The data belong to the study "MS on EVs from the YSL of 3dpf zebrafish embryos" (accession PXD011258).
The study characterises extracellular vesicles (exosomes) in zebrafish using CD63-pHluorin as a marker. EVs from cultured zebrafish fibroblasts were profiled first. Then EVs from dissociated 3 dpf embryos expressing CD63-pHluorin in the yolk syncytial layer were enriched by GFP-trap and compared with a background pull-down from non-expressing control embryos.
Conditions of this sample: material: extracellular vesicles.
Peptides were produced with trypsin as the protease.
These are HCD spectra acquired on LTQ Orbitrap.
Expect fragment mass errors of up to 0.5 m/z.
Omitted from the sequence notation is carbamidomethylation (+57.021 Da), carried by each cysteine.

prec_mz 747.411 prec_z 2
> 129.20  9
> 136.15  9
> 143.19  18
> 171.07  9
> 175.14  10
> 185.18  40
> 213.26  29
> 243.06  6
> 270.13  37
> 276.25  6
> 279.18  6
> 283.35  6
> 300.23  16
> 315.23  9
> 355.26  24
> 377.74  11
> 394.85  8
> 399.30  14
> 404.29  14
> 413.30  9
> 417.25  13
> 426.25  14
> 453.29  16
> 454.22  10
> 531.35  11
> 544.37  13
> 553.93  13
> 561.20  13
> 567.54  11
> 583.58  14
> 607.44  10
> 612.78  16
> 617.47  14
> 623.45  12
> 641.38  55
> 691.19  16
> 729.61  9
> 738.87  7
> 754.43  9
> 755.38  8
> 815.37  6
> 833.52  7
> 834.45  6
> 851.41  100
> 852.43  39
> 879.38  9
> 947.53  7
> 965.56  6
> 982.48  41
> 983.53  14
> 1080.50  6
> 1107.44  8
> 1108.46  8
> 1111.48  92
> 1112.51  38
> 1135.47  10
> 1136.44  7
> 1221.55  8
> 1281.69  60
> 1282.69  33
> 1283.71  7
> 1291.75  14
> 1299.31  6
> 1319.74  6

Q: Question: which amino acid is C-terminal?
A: Residue: arginine (R).

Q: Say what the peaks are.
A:
175.14 y1
417.25 y3
617.47 y5
754.43 y6
377.74 y6^2+
851.41 y7
426.25 y7^2+
982.48 y8
1111.48 y9
612.78 y10^2+
1281.69 y11
641.38 y11^2+
691.19 y12^2+
213.26 b2
270.13 b3
1319.74 b12
399.30 y3-H2O
833.52 y7-H2O
965.56 y8-NH3
947.53 b9-NH3
185.18 a2
355.26 a4
852.43 y7 13C
983.53 y8 13C
1112.51 y9 13C
1282.69 y11 13C

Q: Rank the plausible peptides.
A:
1) LVGIEMPHSLLER, 0.99

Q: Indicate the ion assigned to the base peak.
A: m/z: 851.41 | Ion: y7 | Description: the last 7 residues (PHSLLER), charge 1+

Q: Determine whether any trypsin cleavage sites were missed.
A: No, none.

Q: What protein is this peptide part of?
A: Sarcalumenin (srl, A0AUR2), residues 182 to 194.

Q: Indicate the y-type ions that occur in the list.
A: y1, y3, y5, y6, y7, y8, y9, y10, y11 and y12.